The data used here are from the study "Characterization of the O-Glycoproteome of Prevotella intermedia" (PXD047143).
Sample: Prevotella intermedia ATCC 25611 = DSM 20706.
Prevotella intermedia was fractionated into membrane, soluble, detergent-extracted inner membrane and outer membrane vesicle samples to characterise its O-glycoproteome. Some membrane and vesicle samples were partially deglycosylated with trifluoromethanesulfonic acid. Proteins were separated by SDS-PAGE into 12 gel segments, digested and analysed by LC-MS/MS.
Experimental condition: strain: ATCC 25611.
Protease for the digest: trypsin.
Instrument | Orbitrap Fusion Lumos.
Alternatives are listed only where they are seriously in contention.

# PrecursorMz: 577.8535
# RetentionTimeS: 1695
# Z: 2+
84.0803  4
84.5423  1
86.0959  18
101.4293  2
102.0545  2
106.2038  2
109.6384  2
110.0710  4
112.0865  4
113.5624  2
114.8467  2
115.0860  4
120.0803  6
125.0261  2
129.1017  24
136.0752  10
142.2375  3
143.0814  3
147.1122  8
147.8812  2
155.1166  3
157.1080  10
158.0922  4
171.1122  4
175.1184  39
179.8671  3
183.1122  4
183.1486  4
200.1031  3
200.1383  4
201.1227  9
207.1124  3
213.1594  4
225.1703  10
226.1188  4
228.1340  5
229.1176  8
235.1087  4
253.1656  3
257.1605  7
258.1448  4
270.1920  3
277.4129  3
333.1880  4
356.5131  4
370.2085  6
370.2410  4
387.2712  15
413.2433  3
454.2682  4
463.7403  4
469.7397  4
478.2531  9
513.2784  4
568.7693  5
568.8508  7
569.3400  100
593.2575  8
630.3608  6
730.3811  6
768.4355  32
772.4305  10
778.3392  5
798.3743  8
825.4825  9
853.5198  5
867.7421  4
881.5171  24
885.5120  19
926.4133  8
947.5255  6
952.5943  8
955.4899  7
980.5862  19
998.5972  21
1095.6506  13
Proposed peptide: RIIAAGGELVR, very high
Mass error: -0.6 ppm
Matched intensity: 58%
Cleavages seen: 7 of 10
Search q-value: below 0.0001
Source protein: 4-hydroxy-3-methylbut-2-en-1-yl diphosphate synthase (flavodoxin) (ispG, A0A2M8M905)
Location: 50-60
Taxon: Prevotella intermedia
Assigned peaks: 175.1184 is y1, 387.2712 is y3, 630.3608 is y6, 772.4305 is y8, 885.5120 is y9, 998.5972 is y10, 270.1920 is b2, 768.4355 is b8, 881.5171 is b9, 980.5862 is b10, 157.1080 is y1-H2O, 158.0922 is y1-NH3, 257.1605 is y2-NH3, 370.2410 is y3-NH3, 253.1656 is b2-NH3, 853.5198 is a9, 952.5943 is a10, 568.8508 is parent-H2O(2+), 569.3400 is parent-NH3(2+), 115.0860 is int(AA-CO), 143.0814 is int(AA), 200.1031 is int(AAG), 213.1594 is int(LV), 86.0959 is L/I immonium, 102.0545 is E immonium, 112.0865 is R-NH3 immonium